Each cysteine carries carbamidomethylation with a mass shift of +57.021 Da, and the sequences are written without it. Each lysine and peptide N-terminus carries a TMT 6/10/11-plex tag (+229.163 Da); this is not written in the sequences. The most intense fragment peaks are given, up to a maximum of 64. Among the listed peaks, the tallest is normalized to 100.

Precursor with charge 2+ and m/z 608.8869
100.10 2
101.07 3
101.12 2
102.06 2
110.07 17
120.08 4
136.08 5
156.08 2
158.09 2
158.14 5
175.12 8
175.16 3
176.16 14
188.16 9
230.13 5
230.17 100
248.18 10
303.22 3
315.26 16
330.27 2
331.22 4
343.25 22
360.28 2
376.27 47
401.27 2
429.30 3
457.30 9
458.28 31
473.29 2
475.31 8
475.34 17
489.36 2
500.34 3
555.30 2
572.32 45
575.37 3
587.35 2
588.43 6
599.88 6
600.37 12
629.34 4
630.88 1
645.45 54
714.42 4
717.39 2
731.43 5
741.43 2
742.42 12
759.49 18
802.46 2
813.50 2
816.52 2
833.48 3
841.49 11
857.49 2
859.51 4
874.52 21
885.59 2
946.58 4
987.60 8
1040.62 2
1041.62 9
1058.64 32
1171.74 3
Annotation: {"376.27": "y1 +K", "475.34": "y2 +V", "645.45": "y4 +LG", "759.49": "y5 +N", "874.52": "y6 +D", "343.25": "b1 +L", "458.28": "b2 +D", "572.32": "b3 +N", "742.42": "b5 +LG", "841.49": "b6 +V", "857.49": "y6-NH3", "555.30": "b3-NH3", "315.26": "a1", "813.50": "a6", "599.88": "precursor-H2O^2+", "600.37": "precursor-NH3^2+", "230.17": "whole tag"}
Peptide: LDNLGVK (confidence 80%)

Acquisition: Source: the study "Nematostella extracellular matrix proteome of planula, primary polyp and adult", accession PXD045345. Organism(s): Nematostella vectensis. Sample conditions: material: decellularized mesoglea (extracellular matrix). Protein cleavage by trypsin. The peptides were measured on Q Exactive.